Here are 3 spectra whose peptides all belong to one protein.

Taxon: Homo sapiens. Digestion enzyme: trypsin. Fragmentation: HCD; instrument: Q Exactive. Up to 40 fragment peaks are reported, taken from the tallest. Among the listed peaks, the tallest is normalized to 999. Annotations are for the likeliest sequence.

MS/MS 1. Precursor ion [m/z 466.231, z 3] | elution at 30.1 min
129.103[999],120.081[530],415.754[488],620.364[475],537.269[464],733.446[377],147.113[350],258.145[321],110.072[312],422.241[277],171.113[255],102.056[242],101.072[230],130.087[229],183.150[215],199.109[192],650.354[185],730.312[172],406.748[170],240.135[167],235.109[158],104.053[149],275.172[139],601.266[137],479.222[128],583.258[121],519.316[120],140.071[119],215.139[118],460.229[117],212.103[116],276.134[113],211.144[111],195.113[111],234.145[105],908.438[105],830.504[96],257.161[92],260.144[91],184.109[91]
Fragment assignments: a1 (101.072), immonium E (102.056), immonium M (104.053), immonium F (120.081), y1-H2O (129.103), y1-NH3 (130.087), y1 (147.113), b2-H2O (212.103), y2-H2O (257.161), y2-NH3 (258.145), internal-MK (260.144), y2 (275.172), internal-FQ (276.134), y3 (422.241), parent-H2O³⁺ (460.229), b8-H2O²⁺ (479.222), y4 (537.269), b5-NH3 (601.266), y5 (650.354), b6-NH3 (730.312), y7 (908.438)
Matches:
- QTMKEELDFQK | 0.99

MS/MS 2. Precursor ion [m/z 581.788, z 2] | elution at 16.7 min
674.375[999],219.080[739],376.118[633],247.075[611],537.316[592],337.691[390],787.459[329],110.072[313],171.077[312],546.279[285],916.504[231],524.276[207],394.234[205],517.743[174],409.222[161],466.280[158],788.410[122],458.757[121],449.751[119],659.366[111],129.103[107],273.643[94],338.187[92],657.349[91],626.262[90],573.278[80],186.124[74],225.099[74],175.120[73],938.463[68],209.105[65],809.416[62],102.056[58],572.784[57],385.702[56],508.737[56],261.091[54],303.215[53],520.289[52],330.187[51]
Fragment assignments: immonium E (102.056), immonium H (110.072), y1-H2O (129.103), internal-HA (209.105), a2 (219.080), b2 (247.075), internal-ME (261.091), y2 (303.215), y5²⁺ (337.691), b3 (376.118), y6²⁺ (394.234), y7-H2O²⁺ (449.751), y7²⁺ (458.757), y3 (466.280), b8²⁺ (508.737), y4-NH3 (520.289), y8²⁺ (524.276), y4 (537.316), parent-H2O²⁺ (572.784), parent-NH3²⁺ (573.278), b5 (626.262), y5-NH3 (657.349), y5 (674.375), y6 (787.459), y7 (916.504)
Matches:
- DMEIHAYRK | 0.99

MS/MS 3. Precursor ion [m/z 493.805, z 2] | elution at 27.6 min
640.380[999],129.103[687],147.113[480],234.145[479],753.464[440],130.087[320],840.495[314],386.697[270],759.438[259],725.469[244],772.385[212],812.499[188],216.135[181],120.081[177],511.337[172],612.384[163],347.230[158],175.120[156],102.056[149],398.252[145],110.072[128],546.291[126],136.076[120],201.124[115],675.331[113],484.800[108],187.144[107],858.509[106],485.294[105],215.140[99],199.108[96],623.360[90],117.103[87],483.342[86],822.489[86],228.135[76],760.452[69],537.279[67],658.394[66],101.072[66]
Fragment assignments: immonium Q (101.072), immonium E (102.056), y1-H2O (129.103), y1-NH3 (130.087), y1 (147.113), internal-LS (201.124), y2-H2O (216.135), y2 (234.145), y3 (347.230), b3 (398.252), a4 (483.342), parent-H2O²⁺ (484.800), parent-NH3²⁺ (485.294), b4 (511.337), a5 (612.384), b5 (640.380), a6 (725.469), b6 (753.464), a7 (812.499), b7-H2O (822.489), b7 (840.495)
Matches:
- RLQLELSK | 0.99

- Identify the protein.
  Prelamin-A/C (LMNA, P02545).

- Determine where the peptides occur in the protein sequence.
  RLQLELSK (101-108), QTMKEELDFQK (198-208), DMEIHAYRK (370-378).

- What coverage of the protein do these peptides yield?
  Of 664 residues, they cover 28 (4%).